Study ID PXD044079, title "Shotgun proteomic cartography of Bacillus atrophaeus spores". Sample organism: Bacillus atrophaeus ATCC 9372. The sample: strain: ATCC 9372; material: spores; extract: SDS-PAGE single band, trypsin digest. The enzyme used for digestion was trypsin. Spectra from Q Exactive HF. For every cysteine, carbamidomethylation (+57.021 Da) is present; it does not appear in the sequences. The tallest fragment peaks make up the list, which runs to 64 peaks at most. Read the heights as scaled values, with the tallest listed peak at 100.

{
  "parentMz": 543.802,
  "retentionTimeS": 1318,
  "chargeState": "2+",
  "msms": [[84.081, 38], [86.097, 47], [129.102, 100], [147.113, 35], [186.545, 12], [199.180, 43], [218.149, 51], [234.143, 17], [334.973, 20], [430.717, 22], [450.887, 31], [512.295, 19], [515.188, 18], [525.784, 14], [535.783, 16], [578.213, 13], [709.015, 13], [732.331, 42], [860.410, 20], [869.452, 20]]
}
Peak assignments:
84.081 imm(K-NH3)
86.097 imm(L/I)
129.102 y1-H2O
147.113 y1
199.180 a2
218.149 y2
430.717 y7++
515.188 HDFD internal
732.331 y6
869.452 b7
Interpretation: LIKHDFDAK (99%)
Mods: none; Elemental formula: C50H79N13O14; Calculated monoisotopic mass: 1085.5869 Da; Intensity explained: 70%; Protein: Fructose-1,6-bisphosphatase class 3 (fbp, A0ABN3ZEW6); Location: 94-102; Taxon: Bacillus atrophaeus; Measured neutral mass: 1085.589 Da; Residues the ladder does not order: H4-D7